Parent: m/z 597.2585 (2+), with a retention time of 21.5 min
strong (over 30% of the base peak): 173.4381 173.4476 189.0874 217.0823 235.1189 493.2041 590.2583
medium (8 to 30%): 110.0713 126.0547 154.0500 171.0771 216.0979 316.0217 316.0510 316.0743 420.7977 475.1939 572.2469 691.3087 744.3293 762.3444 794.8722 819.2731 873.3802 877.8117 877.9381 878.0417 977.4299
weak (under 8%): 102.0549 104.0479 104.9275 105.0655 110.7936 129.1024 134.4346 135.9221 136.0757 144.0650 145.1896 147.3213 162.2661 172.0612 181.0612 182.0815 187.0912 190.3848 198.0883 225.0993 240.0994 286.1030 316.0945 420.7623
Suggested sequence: SESQATPHSSY
Chance of being right: 0.99
Elemental formula: C49H72N14O21 | Monoisotopic mass: 1192.4996 Da | Precursor mass error: +2.3 ppm | Intensity explained: 64% | Neutral mass: 1192.502 Da | Order not shown by the fragments: S1-E2, S3-Q4, H8-S10
Assigned peaks: 182.0815 y1 | 493.2041 y4 | 590.2583 y5 | 691.3087 y6 | 762.3444 y7 | 977.4299 y9 | 217.0823 b2 | 475.1939 y4-H2O | 572.2469 y5-H2O | 744.3293 y7-H2O | 873.3802 y8-NH3 | 286.1030 b3-H2O | 189.0874 a2 | 198.0883 int. SQ-H2O | 216.0979 int. SQ | 225.0993 int. HS | 235.1189 int. PH | 102.0549 immonium E | 110.0713 immonium H | 136.0757 immonium Y

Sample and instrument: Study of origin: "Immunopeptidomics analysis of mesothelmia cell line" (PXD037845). Species of origin: Homo sapiens. The peptides under study were measured in the absence of a protease digestion step. Spectra from Orbitrap Fusion.